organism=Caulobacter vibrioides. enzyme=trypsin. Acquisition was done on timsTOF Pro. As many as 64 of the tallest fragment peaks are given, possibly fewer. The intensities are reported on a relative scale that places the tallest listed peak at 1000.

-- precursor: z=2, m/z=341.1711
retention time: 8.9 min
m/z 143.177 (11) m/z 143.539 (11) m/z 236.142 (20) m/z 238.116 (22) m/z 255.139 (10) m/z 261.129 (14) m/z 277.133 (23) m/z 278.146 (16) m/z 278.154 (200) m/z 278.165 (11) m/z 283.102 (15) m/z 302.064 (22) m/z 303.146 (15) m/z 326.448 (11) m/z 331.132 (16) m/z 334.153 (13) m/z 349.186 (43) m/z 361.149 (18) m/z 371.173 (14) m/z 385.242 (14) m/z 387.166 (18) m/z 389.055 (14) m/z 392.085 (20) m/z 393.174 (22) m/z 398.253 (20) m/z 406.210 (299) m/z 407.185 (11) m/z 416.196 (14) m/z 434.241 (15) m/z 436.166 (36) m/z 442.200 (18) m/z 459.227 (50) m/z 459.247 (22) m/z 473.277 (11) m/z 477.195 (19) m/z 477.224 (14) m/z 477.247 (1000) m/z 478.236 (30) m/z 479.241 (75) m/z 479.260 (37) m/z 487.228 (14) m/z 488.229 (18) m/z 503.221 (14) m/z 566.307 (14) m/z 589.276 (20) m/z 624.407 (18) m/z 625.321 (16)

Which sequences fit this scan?
1. GFAGAMK - 0.98

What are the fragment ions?
* 261.129 = y2-NH3
* 278.154 = y2
* 349.186 = y3
* 406.210 = y4
* 477.247 = y5